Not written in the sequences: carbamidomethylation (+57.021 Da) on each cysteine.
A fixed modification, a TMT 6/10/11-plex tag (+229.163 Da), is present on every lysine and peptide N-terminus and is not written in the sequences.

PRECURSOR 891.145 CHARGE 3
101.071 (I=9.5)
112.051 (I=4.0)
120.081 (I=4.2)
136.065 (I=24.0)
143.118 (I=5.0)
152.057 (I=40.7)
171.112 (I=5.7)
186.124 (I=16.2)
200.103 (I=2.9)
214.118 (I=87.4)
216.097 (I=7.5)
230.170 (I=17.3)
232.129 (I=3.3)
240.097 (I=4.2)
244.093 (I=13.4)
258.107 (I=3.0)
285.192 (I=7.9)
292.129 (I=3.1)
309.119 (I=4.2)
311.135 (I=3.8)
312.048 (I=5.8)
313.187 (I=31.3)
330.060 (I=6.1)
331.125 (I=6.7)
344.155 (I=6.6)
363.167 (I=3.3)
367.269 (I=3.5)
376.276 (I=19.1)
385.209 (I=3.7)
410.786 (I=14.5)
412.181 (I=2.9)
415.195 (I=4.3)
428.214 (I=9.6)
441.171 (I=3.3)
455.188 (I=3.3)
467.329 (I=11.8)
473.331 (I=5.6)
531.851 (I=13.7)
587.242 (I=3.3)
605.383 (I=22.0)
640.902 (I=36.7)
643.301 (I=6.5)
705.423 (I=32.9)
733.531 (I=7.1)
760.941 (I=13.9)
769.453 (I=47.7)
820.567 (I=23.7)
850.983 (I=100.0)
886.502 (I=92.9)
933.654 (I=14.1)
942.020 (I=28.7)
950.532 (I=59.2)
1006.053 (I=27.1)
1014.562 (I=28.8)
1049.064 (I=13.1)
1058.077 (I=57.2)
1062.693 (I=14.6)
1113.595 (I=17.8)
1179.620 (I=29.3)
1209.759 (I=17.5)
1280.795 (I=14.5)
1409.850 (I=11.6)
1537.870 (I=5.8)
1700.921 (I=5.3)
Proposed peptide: T[Phospho]LDQM[Oxidation]EPY[Phospho]LIELSKK
How sure: fairly confident
PTMs: phosphorylation on T1, oxidation on M5 and phosphorylation on Y8; Formula: C105[13C]12H196N21[15N]3O39P2S; Intensity explained: 13%; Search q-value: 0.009; Protein's organism: Homo sapiens; Observed mass: 2670.413 Da; Residues the ladder does not order: T1-I10
Fragment annotation: 101.071 immonium Q, 230.170 cleaved tag, 367.269 y2^2, 376.276 y1, 410.786 y3^2, 467.329 y4^2, 531.851 y5^2, 733.531 y2, 820.567 y3, 933.654 y4, 1062.693 y5

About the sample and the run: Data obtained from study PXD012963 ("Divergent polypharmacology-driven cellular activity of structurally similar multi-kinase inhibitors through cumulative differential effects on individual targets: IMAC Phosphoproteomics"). The sample under study is from Homo sapiens. The study compares two structurally related multi-kinase inhibitors, foretinib and cabozantinib, in lung cancer cells to explain their different anticancer activity. This dataset holds IMAC phosphoproteomics of H1155 cells treated with either drug or DMSO in duplicate, with all six samples combined in one TMT 6-plex pool and split into fractions. H1155 cells treated 3 h with 1 µM drug or DMSO; TMT 6-plex labelling, basic pH reversed-phase fractionation into 12 fractions, IMAC phosphopeptide enrichment; nano C18 LC, 120 min gradient, Q Exactive Plus data-dependent MS/MS. Sample conditions: strain: NCI-H1155; material: cells; health: lung cancer cell line; dose: 1 µM; time: 3 h; extract: IMAC phosphopeptide enrichment; tmt channels: DMSO vehicle, foretinib, cabozantinib (duplicates each). Digestion protease: trypsin.